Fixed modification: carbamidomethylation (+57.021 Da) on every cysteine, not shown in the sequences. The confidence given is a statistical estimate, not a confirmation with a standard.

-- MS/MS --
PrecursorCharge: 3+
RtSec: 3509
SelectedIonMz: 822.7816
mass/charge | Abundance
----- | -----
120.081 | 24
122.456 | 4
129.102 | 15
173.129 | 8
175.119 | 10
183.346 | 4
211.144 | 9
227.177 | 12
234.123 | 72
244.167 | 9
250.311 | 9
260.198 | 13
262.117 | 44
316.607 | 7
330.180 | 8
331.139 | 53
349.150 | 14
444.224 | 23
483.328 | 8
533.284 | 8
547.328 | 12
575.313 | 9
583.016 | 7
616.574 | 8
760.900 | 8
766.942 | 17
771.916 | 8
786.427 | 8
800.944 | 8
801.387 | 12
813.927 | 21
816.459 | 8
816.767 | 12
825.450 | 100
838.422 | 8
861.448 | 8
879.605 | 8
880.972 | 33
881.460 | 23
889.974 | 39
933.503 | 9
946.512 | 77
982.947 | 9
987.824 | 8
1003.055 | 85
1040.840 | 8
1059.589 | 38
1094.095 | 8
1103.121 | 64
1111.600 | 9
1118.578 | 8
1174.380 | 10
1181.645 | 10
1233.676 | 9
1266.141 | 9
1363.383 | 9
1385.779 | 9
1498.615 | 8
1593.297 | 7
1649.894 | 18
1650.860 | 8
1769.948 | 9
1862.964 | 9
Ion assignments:
260.198,y2 +IK
1649.894,y15
825.450,y15++
889.974,y16++ +E
946.512,y17++ +L
1003.055,y18++ +L
1059.589,y19++ +I
1103.121,y20++ +S
262.117,b2 +NF
349.150,b3 +S
575.313,b5 +IL
129.102,y1-H2O
816.459,y15-H2O++
880.972,y16-H2O++
881.460,y16-NH3++
1094.095,y20-H2O++
331.139,b3-H2O
444.224,b4-H2O
234.123,a2
547.328,a5
816.767,parent-H2O+++
1233.676,parent++
227.177,internal IL
120.081,F immonium
Possible peptides: {"NFSILLEPSGCSKDTFLLLAIK": "90%"}
Mods: only the fixed ones
Elemental formula: C113H184N26O33S
Mass error: -0.4 ppm
Share of listed intensity explained: 70%
Bond coverage: 7 of 21

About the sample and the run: Recorded for this sample: run type: standard. Precursors were fragmented using HCD. The peptides are synthetic standards.